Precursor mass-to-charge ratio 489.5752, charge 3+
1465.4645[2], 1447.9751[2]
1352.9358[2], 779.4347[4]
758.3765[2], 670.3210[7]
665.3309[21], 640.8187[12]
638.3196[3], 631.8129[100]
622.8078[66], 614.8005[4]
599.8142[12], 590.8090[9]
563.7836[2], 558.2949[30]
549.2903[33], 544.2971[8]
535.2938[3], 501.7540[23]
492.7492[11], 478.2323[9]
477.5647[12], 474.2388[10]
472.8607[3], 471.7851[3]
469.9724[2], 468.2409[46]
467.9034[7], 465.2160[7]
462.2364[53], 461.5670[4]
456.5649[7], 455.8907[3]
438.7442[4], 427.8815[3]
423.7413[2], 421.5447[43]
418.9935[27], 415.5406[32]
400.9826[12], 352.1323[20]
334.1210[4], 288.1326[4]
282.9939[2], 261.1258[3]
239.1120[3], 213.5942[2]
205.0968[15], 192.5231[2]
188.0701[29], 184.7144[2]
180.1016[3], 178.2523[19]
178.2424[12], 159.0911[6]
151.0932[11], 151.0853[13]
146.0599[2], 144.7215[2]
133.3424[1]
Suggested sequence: HTWNGIRHLM[Oxidation]W - 99%
PTMs: oxidation on M10
Molecular formula: C67H95N21O15S
Error: +0.0 ppm
Cleavages seen: 6 of 10
Neutral mass: 1465.704 Da
Stretches of unproven order: W3-I6, R7-H8
Matched peaks:
159.0911: imm W
205.0968: y1
239.1120: b2
261.1258: int LM[Oxidation]
288.1326: y2-CH4SO
334.1210: y2-H2O
352.1323: y2
465.2160: y3
468.2409: precursor-CH4SO³⁺
492.7492: b8-H2O²⁺
501.7540: b8²⁺
549.2903: b9-H2O²⁺
558.2949: b9²⁺
614.8005: y9²⁺
622.8078: b10-H2O²⁺
631.8129: b10²⁺
665.3309: y10²⁺
758.3765: y5

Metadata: Species: Homo sapiens. Recorded for this sample: material: CD34-enriched hematopoietic progenitor cells from mobilized blood; clinical group: benign (no hematological malignancy); extract: HLA class I peptides (W6/32 immunoaffinity); method: nano-LC-MS/MS, Orbitrap Fusion Lumos, CID, positive. The spectra come from peptides that were not subjected to protease digestion. Spectra were acquired by CID fragmentation.